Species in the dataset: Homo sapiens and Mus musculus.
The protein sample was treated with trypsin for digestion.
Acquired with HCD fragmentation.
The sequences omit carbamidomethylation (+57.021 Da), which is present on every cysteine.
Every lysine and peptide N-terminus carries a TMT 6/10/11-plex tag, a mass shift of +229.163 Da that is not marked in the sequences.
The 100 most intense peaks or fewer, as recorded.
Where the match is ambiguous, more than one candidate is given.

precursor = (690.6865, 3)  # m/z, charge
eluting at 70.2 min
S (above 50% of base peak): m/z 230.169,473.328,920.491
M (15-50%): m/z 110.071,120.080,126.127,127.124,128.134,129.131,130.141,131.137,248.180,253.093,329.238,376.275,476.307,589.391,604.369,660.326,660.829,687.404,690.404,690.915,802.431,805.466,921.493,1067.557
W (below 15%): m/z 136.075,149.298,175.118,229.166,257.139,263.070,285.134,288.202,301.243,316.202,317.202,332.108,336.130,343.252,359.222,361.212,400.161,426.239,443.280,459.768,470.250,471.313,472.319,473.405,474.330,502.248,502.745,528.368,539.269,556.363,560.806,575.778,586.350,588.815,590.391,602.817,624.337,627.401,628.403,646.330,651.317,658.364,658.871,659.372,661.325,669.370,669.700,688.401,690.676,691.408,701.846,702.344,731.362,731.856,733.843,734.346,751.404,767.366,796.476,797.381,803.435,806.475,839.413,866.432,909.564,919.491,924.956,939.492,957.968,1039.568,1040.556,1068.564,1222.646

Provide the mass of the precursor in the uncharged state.
2069.038 Da = 3 × (m/z − 1.00728).

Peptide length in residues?
Length: 13 residues.

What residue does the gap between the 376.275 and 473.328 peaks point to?
Spacing 97.053 -> proline (P), residue mass 97.053.

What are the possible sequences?
VFITDDFHDM(ox)MPK
Confidence: firm
Other contenders: none

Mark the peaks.
mz,ion
110.071,imm H
120.080,imm F
126.127,reporter ion
127.124,reporter ion
128.134,reporter ion
129.131,reporter ion
130.141,reporter ion
131.137,reporter ion
230.169,tag ion
253.093,internal HD
257.139,internal FH-CO
263.070,internal DM(ox)
285.134,internal FH
301.243,a1
329.238,b1
332.108,internal TDD
376.275,y1
400.161,internal DFH
470.250,y6-CH4SO++
473.328,y2
474.330,y2 M+1
476.307,b2
502.248,y6++
502.745,y6++ M+1
575.778,y7++
589.391,b3
590.391,b3 M+1
602.817,b8++
604.369,y3
651.317,b9-H2O++
660.326,b9++
660.829,b9++ M+1
661.325,b9++ M+2
687.404,y4-CH4SO
688.401,y4-CH4SO M+1
733.843,b10++
734.346,b10++ M+1
751.404,y4
802.431,y5-CH4SO
803.435,y5-CH4SO M+1
805.466,b5
806.475,b5 M+1
866.432,y5
920.491,b6
921.493,b6 M+1
939.492,y6-CH4SO
1039.568,a7
1067.557,b7
1068.564,b7 M+1

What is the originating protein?
Endoplasmin (HSP90B1, P14625, Homo sapiens), residues 416 to 428; the same sequence is also encoded elsewhere (other genes: 1).

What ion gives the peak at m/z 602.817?
Peak at m/z 602.817, assigned b8++: the first 8 residues (VFITDDFH), charge 2+.